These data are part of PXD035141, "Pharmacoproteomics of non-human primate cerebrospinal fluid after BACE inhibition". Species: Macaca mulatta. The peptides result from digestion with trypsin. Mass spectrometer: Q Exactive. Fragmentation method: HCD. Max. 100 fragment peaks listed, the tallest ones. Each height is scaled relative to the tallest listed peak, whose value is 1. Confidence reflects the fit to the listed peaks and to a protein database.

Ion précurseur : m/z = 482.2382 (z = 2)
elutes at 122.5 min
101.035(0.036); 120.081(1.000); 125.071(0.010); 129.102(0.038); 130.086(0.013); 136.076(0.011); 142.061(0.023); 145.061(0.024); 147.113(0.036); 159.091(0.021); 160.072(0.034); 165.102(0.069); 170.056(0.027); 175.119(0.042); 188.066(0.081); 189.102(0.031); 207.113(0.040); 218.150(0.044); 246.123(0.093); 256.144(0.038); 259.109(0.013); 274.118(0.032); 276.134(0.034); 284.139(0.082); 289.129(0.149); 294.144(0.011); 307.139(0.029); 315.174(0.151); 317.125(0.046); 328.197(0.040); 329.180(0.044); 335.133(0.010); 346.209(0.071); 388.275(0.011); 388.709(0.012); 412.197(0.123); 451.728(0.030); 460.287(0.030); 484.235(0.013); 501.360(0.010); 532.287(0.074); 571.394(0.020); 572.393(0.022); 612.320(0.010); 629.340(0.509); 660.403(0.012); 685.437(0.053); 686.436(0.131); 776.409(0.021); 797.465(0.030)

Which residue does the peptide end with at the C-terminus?
Lysine, written K.

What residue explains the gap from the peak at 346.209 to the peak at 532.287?
Between the peaks lies a gap of 186.078, matching tryptophan (W), for which the residue mass is 186.079.

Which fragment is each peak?
y_1 +K 147.113; y_2 +A 218.150; y_3 +Q 346.209; y_4 +W 532.287; y_5 +P 629.340; y_5²⁺ 315.174; y_6 +F 776.409; y_6²⁺ 388.709; b_1 +(carb)-G 101.035; b_2 +S 188.066; b_3 +F 335.133; y_1-H2O 129.102; y_1-NH3 130.086; y_3-H2O 328.197; y_3-NH3 329.180; y_5-NH3 612.320; b_2-H2O 170.056; b_3-H2O 317.125; a_2 160.072; a_3 307.139; int(PW-CO) 256.144; int(PW) 284.139; int(PWQ) 412.197; imm(F) 120.081; imm(W) 159.091

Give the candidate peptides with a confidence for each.
(carb)-GSFPWQAK
Confidence in the match: 0.85
Close rivals: something unlisted 0.15

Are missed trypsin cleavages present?
No, none.

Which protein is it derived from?
Peptidase S1 domain-containing protein (EGK_12957, G7NQN4), residues 152 to 159 (not unique: other genes encoding it, 4).

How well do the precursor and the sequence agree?
Against the calculated m/z of 482.2378, the error is +0.9 ppm.